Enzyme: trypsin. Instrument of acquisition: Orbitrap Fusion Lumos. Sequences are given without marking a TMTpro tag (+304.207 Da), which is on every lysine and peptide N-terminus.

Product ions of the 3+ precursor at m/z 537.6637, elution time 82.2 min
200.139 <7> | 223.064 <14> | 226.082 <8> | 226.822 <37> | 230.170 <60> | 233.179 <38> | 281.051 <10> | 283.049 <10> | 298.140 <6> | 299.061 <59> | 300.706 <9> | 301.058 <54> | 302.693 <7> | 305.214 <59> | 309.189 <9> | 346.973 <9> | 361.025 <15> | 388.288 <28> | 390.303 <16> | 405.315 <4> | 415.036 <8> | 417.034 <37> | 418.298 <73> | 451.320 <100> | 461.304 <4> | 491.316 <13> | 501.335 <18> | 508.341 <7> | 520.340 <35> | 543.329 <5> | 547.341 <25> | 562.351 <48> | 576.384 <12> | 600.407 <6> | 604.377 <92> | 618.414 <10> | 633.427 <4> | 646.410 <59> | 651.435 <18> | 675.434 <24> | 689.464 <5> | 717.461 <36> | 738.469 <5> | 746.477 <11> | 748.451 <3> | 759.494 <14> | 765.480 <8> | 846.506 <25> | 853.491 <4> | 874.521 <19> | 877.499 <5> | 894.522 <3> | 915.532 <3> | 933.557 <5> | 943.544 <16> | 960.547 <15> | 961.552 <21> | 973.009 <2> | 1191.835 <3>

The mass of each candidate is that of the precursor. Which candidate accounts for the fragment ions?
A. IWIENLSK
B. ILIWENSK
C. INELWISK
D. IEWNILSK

Choice A (IWIENLSK). The matched b and y ions number 9 for A, 2 for B, 4 for C and 5 for D.

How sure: confident
Marked peaks:
intact tag	305.214
a1	390.303
b1	418.298
y1	451.320
y2-H2O	520.340
a2	576.384
b2	604.377
y3-H2O	633.427
y3	651.435
a3	689.464
b3	717.461
y4-NH3	748.451
y4	765.480
b4	846.506
y5-NH3	877.499
y5	894.522
b5	960.547